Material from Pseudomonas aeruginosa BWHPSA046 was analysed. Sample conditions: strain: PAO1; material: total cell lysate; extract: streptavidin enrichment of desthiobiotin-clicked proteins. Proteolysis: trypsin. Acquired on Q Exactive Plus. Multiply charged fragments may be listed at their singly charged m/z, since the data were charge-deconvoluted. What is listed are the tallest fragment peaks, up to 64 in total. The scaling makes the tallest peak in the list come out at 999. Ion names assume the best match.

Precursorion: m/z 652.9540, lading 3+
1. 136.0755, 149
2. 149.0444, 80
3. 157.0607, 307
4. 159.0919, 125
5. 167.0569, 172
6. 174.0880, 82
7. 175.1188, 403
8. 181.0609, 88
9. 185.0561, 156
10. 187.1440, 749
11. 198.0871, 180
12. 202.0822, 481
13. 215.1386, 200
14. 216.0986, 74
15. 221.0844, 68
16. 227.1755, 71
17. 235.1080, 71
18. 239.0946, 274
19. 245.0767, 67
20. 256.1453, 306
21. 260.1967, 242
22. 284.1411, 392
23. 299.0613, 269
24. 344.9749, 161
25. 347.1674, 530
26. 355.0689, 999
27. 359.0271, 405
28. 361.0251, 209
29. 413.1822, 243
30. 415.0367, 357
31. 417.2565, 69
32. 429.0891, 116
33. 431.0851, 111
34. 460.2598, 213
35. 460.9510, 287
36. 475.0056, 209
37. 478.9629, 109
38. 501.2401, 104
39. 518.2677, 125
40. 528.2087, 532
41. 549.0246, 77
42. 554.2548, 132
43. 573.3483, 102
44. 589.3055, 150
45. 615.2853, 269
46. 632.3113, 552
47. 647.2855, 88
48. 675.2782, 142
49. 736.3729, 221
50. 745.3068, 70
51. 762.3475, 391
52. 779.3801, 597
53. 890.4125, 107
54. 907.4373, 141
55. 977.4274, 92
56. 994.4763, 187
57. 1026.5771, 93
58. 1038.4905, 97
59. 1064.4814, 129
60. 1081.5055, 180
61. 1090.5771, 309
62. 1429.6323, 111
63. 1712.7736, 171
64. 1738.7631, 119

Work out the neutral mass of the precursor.
1955.840 Da [(m/z − 1.00728) × 3].

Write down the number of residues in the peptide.
The peptide has 16 residues.

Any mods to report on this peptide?
Yes: carbamylation on K13.

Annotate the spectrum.
- 159.0919: imm. W
- 174.0880: y3^2
- 175.1188: y1
- 185.0561: b2-17
- 202.0822: b2
- 347.1674: y3
- 413.1822: int(PWE)
- 501.2401: y4-17
- 518.2677: y4
- 528.2087: int(PWED)
- 615.2853: y5-17
- 632.3113: y5
- 675.2782: int(PWEDF)
- 762.3475: y6-17
- 779.3801: y6
- 890.4125: y7-17
- 907.4373: y7
- 994.4763: y8
- 1064.4814: y9-17
- 1081.5055: y9

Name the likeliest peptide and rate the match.
SNPWEDFSSQFNK[Carbamyl]GDR, 0.90